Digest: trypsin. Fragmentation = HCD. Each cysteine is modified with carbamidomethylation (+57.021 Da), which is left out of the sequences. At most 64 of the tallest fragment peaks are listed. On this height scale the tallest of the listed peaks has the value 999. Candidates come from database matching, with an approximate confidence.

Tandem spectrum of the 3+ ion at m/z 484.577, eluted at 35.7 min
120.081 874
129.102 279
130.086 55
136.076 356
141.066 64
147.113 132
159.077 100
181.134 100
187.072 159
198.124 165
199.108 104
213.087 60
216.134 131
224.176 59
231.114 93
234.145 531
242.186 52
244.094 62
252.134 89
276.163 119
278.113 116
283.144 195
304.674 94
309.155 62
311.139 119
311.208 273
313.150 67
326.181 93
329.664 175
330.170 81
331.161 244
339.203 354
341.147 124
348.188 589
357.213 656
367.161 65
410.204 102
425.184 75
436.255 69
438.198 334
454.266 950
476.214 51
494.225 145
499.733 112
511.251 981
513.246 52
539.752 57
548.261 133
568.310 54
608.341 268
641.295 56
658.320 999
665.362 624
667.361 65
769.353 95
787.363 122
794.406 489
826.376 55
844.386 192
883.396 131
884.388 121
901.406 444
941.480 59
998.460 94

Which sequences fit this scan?
KLDPPGGQ[+0.9840]FYNSK
Match probability: 99%

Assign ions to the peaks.
ion	m/z
y1	147.113
y2	234.145
y3	348.188
y4	511.251
y5	658.320
y5++	329.664
y6	787.363
y7	844.386
y8	901.406
y9	998.460
y9++	499.733
y10++	548.261
b2	242.186
b3	357.213
b4	454.266
b5++	276.163
b6	608.341
b6++	304.674
b7	665.362
b8	794.406
b9	941.480
y1-H2O	129.102
y1-NH3	130.086
y2-H2O	216.134
y3-NH3	331.161
y4-NH3	494.225
y5-NH3	641.295
y6-H2O	769.353
y7-H2O	826.376
y8-H2O	883.396
y8-NH3	884.388
y10-NH3++	539.752
b2-H2O	224.176
b3-H2O	339.203
b4-H2O	436.255
int GQ[+0.9840]-CO	159.077
int GQ[+0.9840]	187.072
int DP	213.087
int GGQ[+0.9840]	244.094
int PPG	252.134
int YN	278.113
int FY-CO	283.144
int PPGG	309.155
int FY	311.139
int PGGQ[+0.9840]	341.147
int DPPG	367.161
int FYN	425.184
int PPGGQ[+0.9840]	438.198
imm F	120.081
imm Y	136.076